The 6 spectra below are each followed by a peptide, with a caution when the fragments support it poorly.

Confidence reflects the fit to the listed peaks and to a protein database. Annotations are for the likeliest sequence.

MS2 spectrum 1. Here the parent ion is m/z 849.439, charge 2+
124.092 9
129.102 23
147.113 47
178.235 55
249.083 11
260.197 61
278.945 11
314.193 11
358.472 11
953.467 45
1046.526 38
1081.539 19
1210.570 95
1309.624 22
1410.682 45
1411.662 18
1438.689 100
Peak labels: y1-H2O 129.102 | y1 147.113 | y2 260.197 | b8 953.467 | b9 1081.539 | b10 1210.570 | b11 1309.624 | a12 1410.682 | b12 1438.689
Sequences that fit: {"[Gln->pyro-Glu]-QEEVSRIQQEVELK": "uncertain, 45%", "[Gln->pyro-Glu]-QEEVSRIQQEVEIK": "uncertain, 45%"}
Leucine and isoleucine cannot be told apart here.
Precursor neutral mass: 1696.863 Da

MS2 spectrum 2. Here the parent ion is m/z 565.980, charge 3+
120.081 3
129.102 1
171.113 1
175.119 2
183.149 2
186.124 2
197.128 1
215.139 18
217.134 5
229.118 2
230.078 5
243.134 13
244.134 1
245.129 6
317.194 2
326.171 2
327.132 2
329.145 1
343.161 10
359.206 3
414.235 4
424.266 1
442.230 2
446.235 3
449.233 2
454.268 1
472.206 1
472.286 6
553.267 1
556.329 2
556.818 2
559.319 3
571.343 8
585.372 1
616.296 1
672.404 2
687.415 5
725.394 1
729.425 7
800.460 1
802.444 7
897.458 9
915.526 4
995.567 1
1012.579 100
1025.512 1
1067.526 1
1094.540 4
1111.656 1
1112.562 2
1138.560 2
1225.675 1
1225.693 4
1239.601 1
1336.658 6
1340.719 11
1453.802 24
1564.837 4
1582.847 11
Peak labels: y1 175.119 | int VP 197.128 | a2 215.139 | int LD 229.118 | int DN 230.078 | b2 243.134 | y3 317.194 | int PLD 326.171 | int DNV 329.145 | int LDN 343.161 | int LDNV 442.230 | y4 446.235 | int PLDK 454.268 | int ELDN 472.206 | y10 2+ 556.329 | y5 559.319 | y6 687.415 | y7 802.444 | y8 915.526 | y9 1012.579 | y10 1111.656 | y11 1225.693 | y12 1340.719 | y13 1453.802 | y14-H2O 1564.837 | y14 1582.847
Sequences that fit: {"IELDNVPLDKLEAAR": "secure, 99%"}
Explained intensity: 72% | Precursor neutral mass: 1694.918 Da

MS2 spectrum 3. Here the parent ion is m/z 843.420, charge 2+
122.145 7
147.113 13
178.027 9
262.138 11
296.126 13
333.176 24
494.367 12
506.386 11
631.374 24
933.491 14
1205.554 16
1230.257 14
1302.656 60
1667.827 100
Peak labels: y1 147.113 | y2 262.138 | b3-NH3 296.126 | y3 333.176 | y9 933.491 | y13 1302.656
Sequences that fit: {"QPSAPSNASVSEVVADK": "probable, 90%"}
Explained intensity: 41% | Precursor neutral mass: 1684.825 Da

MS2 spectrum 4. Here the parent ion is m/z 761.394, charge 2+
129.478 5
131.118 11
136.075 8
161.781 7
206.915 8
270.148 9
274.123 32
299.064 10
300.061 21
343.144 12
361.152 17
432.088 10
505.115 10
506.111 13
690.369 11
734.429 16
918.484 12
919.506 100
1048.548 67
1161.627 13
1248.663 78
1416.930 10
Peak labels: b2 274.123 | b3-H2O 343.144 | b3 361.152 | y6 734.429 | y9 919.506 | y10 1048.548 | y11 1161.627 | y12 1248.663
Sequences that fit: {"IC[Carbamidomethyl]SLEGGAPLFVMK": "probable, 90%"}
Explained intensity: 70% | Precursor neutral mass: 1520.773 Da

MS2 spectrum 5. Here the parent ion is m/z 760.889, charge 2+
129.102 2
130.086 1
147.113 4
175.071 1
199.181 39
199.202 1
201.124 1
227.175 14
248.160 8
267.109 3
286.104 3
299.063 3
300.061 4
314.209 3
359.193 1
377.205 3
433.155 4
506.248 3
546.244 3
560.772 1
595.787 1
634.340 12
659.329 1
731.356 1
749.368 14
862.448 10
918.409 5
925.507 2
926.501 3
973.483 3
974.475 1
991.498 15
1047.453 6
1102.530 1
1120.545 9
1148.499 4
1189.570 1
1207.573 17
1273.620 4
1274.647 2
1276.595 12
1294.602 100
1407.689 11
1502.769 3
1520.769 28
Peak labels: y1-H2O 129.102 | y1-NH3 130.086 | y1 147.113 | int SS 175.071 | a2 199.181 | int IS 201.124 | b2 227.175 | y2 248.160 | b3 314.209 | y3-H2O 359.193 | y3 377.205 | int SSEE 433.155 | y4 506.248 | y9 2+ 560.772 | y5 634.340 | b6 659.329 | y6-H2O 731.356 | y6 749.368 | y7 862.448 | y8-H2O 973.483 | y8-NH3 974.475 | y8 991.498 | y9-H2O 1102.530 | y9 1120.545 | y10-H2O 1189.570 | y10 1207.573 | b11 1273.620 | y11-H2O 1276.595 | y11 1294.602 | y12 1407.689 | precursor 1520.769
Sequences that fit: {"LISSEEIDKEETK": "secure, 99%"}
Explained intensity: 88% | Precursor neutral mass: 1519.763 Da

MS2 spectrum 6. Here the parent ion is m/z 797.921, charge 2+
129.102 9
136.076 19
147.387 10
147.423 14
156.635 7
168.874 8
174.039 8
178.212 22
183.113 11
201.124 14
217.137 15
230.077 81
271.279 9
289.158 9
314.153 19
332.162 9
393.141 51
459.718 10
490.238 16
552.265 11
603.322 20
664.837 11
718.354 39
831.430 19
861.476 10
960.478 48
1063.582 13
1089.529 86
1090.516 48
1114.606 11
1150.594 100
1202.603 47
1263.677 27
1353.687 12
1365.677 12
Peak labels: y1-H2O 129.102 | b2-H2O 183.113 | b2 201.124 | b3-H2O 314.153 | b3 332.162 | y8 861.476 | y10 1063.582 | y11 1150.594 | y12 1263.677
Sequences that fit: {"VTMISTTQLDALSSK": "probable, 90%"}
Explained intensity: 25% | Precursor neutral mass: 1593.827 Da

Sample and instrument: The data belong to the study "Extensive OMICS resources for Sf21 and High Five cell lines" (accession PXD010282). Organisms in this study: Spodoptera frugiperda and Trichoplusia ni. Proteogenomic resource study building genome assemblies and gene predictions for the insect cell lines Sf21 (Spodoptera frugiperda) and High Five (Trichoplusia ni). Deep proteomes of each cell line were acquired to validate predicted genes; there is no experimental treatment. Enzyme used for proteolysis: trypsin. Fragment peaks have been charge-reduced to 1+ wherever their charge could be determined.